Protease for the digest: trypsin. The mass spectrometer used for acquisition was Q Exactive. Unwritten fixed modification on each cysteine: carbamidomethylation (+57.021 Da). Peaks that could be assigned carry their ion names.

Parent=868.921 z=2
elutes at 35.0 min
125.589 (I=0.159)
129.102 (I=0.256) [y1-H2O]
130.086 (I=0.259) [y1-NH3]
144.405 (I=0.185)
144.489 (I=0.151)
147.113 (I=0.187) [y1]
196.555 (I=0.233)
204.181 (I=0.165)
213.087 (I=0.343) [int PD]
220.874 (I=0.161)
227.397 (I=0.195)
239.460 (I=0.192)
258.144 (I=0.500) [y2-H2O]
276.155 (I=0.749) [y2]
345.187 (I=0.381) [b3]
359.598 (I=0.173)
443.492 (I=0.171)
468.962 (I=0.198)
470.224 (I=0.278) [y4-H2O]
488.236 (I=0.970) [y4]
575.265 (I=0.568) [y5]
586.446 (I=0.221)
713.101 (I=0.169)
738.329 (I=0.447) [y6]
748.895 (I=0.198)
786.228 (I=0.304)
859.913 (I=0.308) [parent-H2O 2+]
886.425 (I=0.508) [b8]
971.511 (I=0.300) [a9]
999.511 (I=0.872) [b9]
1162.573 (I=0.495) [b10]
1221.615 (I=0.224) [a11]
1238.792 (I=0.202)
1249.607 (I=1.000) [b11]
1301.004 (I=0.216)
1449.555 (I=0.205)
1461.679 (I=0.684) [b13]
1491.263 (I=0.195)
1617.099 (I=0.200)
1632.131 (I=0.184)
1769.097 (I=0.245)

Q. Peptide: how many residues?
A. Number of residues: 15.

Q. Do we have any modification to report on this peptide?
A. No, none.

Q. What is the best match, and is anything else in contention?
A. TSRPESEVIYSPDEK
Conf.: 0.99

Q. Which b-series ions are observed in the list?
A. b3, b8, b9, b10, b11 and b13.

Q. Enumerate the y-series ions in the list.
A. y1, y2, y4, y5 and y6.

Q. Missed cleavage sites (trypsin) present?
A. Missed sites: 0.

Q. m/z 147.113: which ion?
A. The annotation at m/z 147.113 is y1, which stands for the last residue (K), charge 1+.